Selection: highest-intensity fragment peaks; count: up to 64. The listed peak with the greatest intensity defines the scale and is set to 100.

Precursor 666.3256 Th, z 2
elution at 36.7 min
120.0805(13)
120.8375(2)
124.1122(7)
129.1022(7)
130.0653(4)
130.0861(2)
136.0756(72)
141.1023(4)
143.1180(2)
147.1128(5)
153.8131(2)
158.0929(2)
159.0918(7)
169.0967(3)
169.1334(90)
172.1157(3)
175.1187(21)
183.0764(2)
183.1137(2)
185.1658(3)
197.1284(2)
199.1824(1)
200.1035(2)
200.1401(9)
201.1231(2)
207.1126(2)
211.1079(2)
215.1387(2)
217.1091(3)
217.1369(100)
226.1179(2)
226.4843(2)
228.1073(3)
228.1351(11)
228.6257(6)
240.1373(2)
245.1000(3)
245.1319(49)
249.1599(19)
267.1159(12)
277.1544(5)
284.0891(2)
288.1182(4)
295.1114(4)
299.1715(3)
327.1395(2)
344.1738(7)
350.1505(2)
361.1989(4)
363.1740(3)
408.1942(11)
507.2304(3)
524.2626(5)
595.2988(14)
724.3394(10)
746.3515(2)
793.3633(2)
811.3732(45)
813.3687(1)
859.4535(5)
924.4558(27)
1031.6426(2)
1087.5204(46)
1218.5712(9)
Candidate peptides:
#1 IMYLSEAYWR (99%)
Calculated monoisotopic mass: 1330.6380 Da
Error: -1.0 ppm
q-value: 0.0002
Species: Gallus gallus
Peak labels: y1 = 175.1187, y2 = 361.1989, y3 = 524.2626, y4 = 595.2988, y5 = 724.3394, y6 = 811.3732, y7 = 924.4558, y8 = 1087.5204, y9 = 1218.5712, b2 = 245.1319, b3 = 408.1942, y1-NH3 = 158.0929, y2-NH3 = 344.1738, y3-NH3 = 507.2304, y6-H2O = 793.3633, a2 = 217.1369, internal-LS-H2O = 183.1137, internal-LS = 201.1231, internal-YL-CO = 249.1599, internal-MY-CO = 267.1159, internal-YL = 277.1544, internal-SEA = 288.1182, internal-MY = 295.1114, internal-YW = 350.1505, immonium Y = 136.0756, immonium W = 159.0918

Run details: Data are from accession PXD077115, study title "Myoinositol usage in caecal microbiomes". The specimen is from Gallus gallus. Sample details: material: enrichment culture cell pellet from caecal digesta; treatment: 13C-labelled myo-inositol, 1 mM; dose: 1 mM; time: 8 hour incubation; medium: anaerobic minimal medium, 39 °C. Protease for the digest: trypsin. MS instrument: Q Exactive HF | fragmentation: HCD.